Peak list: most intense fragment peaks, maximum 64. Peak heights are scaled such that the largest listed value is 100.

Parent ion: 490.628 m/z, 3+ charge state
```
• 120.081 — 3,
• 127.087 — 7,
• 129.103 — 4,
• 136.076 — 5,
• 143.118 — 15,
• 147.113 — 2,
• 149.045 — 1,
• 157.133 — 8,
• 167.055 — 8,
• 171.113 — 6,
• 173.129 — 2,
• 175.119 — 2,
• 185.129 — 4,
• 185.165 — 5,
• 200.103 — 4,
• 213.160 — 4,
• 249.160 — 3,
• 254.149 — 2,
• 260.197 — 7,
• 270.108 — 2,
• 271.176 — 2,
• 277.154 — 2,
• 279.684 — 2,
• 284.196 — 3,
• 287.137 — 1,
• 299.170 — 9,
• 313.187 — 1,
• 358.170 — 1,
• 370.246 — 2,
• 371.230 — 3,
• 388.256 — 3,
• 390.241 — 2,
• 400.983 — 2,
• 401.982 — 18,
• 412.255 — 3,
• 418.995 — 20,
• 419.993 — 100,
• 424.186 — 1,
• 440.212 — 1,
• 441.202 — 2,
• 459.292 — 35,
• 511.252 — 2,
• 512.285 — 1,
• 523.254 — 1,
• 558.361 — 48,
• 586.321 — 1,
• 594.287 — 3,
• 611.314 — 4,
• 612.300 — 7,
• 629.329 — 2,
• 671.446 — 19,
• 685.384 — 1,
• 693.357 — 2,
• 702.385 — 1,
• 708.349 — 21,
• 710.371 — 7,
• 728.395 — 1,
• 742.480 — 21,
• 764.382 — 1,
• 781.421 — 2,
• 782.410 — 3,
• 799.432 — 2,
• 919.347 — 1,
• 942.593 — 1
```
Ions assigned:
ion	m/z
y1-H2O	129.103
a2	143.118
y1	147.113
internal-AI-CO	157.133
b2	171.113
internal-AI	185.129
internal-IV-CO	185.165
internal-AQ	200.103
internal-IV	213.160
y2	260.197
y5^2	279.684
internal-VAI	284.196
internal-DK(carb)	287.137
internal-VAQ	299.170
internal-AQL	313.187
internal-DK(carb)A	358.170
y3-H2O	370.246
y3-NH3	371.230
y3	388.256
internal-IVAQ	412.255
b4-NH3	440.212
y4	459.292
b5-NH3	511.252
y5	558.361
b6-H2O	611.314
b6-NH3	612.300
b6	629.329
y6	671.446
b7	728.395
y7	742.480
b8-H2O	781.421
b8-NH3	782.410
b8	799.432
y9	942.593
Assignment: GIDK(carb)ATVAIVAQLK (90%)
Molecular formula: C65H116N18O20 | Calculated mass: 1468.8613 Da | Explained intensity: 51% | Bond coverage: 10 of 13 | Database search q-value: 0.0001 | From protein: Chaperonin GroEL (groEL, P30718) | Protein positions: 119-132 | Measured neutral mass: 1468.862 Da | Order not shown by the fragments: G1-I2, D3-A5

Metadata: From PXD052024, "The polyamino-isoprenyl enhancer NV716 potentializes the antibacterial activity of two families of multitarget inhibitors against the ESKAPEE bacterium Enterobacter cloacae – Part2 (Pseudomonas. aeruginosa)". Material from Pseudomonas aeruginosa BWHPSA046 was analysed. The sample: strain: PAO1; material: total cell lysate; extract: streptavidin enrichment of desthiobiotin-clicked proteins. Protein cleavage by trypsin. Acquisition instrument: Q Exactive Plus. Peaks come from MaxQuant's processed lists, in which most multiply charged fragments are given as 1+.